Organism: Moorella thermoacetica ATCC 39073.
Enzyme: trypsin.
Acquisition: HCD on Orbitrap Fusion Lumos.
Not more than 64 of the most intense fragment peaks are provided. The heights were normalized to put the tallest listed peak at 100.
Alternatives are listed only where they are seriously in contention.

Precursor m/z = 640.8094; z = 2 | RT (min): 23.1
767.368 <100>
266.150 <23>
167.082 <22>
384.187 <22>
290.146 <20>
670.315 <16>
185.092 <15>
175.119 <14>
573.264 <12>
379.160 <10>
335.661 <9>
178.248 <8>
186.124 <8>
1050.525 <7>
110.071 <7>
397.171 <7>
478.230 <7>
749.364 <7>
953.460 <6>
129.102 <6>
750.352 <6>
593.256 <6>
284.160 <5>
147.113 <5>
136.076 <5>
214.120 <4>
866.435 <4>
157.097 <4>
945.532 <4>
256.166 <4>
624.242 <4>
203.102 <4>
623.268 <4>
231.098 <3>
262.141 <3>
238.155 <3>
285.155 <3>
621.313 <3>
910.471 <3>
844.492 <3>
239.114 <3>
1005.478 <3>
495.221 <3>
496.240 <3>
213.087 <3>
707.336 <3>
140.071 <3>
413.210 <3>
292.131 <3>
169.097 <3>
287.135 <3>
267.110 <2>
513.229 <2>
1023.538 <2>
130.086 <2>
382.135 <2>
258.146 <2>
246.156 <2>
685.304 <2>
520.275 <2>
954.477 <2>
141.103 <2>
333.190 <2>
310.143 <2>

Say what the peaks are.
* 175.119 = y1 +R
* 290.146 = y2 +D
* 573.264 = y5 +PAD
* 670.315 = y6 +P
* 335.661 = y6++
* 767.368 = y7 +P
* 384.187 = y7++
* 866.435 = y8 +V
* 953.460 = y9 +S
* 1050.525 = y10 +P
* 231.098 = b2 +ET
* 749.364 = y7-H2O
* 213.087 = b2-H2O
* 310.143 = b3-H2O
* 397.171 = b4-H2O
* 496.240 = b5-H2O
* 203.102 = a2
* 141.103 = int. PA-CO
* 157.097 = int. PS-CO
* 167.082 = int. PS-H2O
* 169.097 = int. PA
* 185.092 = int. PS
* 266.150 = int. PPA
* 284.160 = int. PSV
* 478.230 = int. PPPAD
* 593.256 = int. PPPADD

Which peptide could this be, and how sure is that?
ETPSVPPPADDR [almost certain, 99%]

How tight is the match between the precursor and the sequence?
m/z (calc) = 640.8095; error = -0.2 ppm.

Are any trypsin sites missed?
Missed sites: 0.

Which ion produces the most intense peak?
Ion y7 is the peak at m/z 767.368: the last 7 residues (PPPADDR), charge 1+.